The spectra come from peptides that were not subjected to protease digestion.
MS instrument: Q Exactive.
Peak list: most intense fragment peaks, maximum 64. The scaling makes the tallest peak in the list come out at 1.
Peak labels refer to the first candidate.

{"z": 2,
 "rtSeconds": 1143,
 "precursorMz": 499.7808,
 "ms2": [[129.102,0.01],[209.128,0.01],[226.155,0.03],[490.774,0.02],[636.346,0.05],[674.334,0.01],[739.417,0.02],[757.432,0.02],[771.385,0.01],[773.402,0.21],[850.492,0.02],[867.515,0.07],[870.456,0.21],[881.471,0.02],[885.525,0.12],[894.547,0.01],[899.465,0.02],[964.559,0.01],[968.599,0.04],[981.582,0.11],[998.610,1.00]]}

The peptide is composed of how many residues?
The peptide is 8 residues long.

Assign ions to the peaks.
{"209.128": "b2-NH3+", "226.155": "b2+", "490.774": "parent-H2O++", "636.346": "y5+", "773.402": "y6+", "870.456": "y7+", "881.471": "b7+"}

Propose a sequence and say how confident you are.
{"KPHFRNTV": 0.99}

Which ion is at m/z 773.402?
The peak at m/z 773.402 is y6+: the last 6 residues (HFRNTV), charge 1+.

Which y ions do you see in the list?
y5, y6 and y7.

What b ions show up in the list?
b2 and b7.